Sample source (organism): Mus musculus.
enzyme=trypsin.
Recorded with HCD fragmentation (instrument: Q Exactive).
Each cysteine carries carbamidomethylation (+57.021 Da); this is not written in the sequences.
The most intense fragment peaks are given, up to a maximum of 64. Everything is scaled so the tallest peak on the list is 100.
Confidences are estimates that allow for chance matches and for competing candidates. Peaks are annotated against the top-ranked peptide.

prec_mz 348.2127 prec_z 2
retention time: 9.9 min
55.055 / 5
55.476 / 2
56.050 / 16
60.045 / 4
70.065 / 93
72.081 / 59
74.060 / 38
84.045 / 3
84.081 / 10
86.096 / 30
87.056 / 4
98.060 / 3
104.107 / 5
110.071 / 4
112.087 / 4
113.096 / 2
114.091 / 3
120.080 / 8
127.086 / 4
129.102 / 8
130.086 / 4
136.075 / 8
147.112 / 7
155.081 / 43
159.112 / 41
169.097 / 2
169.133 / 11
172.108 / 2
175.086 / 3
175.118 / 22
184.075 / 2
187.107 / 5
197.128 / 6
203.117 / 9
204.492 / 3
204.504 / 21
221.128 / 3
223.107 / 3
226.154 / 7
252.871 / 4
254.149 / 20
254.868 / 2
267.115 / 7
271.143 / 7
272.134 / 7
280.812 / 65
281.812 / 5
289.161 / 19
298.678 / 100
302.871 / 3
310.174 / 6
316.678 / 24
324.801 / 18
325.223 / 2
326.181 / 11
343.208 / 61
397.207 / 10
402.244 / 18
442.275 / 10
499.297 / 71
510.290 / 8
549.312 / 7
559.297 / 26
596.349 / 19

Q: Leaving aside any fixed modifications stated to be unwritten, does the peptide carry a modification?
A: No, nothing to report.

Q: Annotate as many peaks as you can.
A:
y1 +R: 175.118
y3 +PA: 343.208
y4 +V: 442.275
y5 +G: 499.297
y6 +P: 596.349
y6++: 298.678
b2 +VP: 197.128
b3 +G: 254.149
y3-NH3: 326.181
a2: 169.133
a3: 226.154
int(PG-CO): 127.086
int(PG): 155.081
int(PA): 169.097
imm(P): 70.065
imm(V): 72.081
imm(R-NH3): 112.087

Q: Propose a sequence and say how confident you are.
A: {"VPGVPAR": "98%"}

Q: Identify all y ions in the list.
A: y1, y3, y4, y5 and y6.

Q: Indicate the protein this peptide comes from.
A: Imunoglobulin light chain variable region (Iglv1, Q9ET13), residues 57 to 63.

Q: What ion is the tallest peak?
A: m/z 298.678 corresponds to y6++, i.e. the last 6 residues (PGVPAR), charge 2+.